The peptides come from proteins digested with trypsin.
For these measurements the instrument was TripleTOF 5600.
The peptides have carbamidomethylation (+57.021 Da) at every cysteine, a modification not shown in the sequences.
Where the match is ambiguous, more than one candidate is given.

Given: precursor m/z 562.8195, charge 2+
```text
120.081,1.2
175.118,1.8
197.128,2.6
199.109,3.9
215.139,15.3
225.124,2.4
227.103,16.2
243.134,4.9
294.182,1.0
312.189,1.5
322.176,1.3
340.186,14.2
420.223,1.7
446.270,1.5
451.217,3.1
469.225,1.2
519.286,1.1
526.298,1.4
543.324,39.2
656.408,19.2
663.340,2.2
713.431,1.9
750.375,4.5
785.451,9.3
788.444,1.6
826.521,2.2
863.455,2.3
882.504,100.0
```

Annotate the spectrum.
175.118 (y1+), 446.270 (y4+), 543.324 (y5+), 656.408 (y6+), 785.451 (y7+), 882.504 (y8+), 243.134 (b2+), 340.186 (b3+), 469.225 (b4+), 526.298 (y5-NH3+), 225.124 (b2-H2O+), 322.176 (b3-H2O+), 451.217 (b4-H2O+), 215.139 (a2+), 312.189 (a3+), 199.109 (internal PE-CO), 227.103 (internal PE)

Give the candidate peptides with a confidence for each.
ELPELPSALR [very high]

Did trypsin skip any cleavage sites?
It has none.

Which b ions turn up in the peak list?
b2, b3 and b4.